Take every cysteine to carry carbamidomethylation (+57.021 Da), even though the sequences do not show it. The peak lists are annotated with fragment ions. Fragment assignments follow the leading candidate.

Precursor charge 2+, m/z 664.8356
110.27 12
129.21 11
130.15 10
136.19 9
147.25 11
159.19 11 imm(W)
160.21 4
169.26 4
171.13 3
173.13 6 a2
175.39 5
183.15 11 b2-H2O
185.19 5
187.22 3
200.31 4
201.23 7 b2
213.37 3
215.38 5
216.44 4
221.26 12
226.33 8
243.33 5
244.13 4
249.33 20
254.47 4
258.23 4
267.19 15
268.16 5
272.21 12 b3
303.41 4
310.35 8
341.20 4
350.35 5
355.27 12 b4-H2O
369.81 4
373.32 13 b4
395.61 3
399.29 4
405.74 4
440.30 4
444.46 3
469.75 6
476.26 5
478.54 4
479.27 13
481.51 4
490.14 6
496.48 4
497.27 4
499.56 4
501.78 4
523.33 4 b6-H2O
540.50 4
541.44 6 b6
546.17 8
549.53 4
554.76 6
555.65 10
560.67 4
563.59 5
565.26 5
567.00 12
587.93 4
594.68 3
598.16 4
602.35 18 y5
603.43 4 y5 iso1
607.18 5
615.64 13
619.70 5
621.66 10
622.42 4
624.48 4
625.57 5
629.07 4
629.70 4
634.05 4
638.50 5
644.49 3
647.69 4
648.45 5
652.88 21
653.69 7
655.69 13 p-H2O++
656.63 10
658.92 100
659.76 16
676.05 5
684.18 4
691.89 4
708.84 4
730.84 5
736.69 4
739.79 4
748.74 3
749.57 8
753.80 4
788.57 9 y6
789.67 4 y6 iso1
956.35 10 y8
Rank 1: EAATPAWGLEQR (98%)
Mods: none
Elemental formula: C58H89N17O19
Calculated mass: 1327.6521 Da
Matched intensity: 19%
Bond coverage: 5 of 11
Precursor neutral mass: 1327.657 Da

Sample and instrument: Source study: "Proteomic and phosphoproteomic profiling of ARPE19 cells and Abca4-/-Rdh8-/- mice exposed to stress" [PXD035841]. The study covers Homo sapiens and Mus musculus. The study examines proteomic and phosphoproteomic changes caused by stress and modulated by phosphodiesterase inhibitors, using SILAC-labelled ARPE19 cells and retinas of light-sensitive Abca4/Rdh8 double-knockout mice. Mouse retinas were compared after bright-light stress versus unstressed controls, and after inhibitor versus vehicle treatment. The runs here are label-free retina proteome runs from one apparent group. The sample: genotype: Abca4-/-Rdh8-/- double knockout; material: retina. The peptides result from digestion with trypsin. Recorded with HCD fragmentation (instrument: Orbitrap Fusion Lumos). Fragment tolerance: 0.5 m/z.